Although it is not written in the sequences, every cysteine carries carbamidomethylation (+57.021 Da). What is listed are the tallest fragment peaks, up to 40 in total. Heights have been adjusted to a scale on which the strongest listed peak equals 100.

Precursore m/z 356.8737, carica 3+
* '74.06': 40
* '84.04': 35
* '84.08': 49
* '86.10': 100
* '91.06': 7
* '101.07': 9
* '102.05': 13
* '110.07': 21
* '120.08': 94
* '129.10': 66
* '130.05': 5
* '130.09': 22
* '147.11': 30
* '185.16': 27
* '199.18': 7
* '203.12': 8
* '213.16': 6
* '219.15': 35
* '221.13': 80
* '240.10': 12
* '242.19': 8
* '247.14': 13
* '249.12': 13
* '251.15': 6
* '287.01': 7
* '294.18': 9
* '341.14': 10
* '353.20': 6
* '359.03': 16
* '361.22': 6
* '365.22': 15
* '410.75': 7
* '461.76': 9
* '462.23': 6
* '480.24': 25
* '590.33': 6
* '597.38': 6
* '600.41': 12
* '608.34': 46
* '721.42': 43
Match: TFVLKDAFK
P(correct): 0.99
Modified residues: none
Chemical formula: C52H81N11O13
Theoretical neutral mass: 1067.6015 Da
Share of listed intensity explained: 81%
Protein match: Glucose-6-phosphate isomerase (SMACR_00816, A0A8S9A3C7)
Residues: 23-31
Peak identities: 74.06 (y1(2+)); 84.08 (immonium K-17); 86.10 (immonium L/I); 120.08 (immonium F); 129.10 (y1-18); 130.09 (y1-17); 147.11 (y1); 185.16 (internal VL-28); 213.16 (internal VL); 219.15 (internal FV-28); 221.13 (a2); 242.19 (internal LK); 247.14 (internal FV); 249.12 (b2); 294.18 (y2); 361.22 (y6(2+)); 365.22 (y3); 410.75 (y7(2+)); 461.76 (b8(2+)); 462.23 (y4-18); 480.24 (y4); 590.33 (y5-18); 608.34 (y5); 721.42 (y6)

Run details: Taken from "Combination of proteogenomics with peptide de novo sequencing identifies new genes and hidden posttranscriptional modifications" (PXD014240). Sample organism: Sordaria macrospora. Recorded for this sample: strain: R19027 (wild type); genotype: wild type; genome: PRJNA391581; material: mycelium; time: 7 days; medium: BMM liquid medium; method: trypsin digestion, pH 8. The digesting enzyme was trypsin.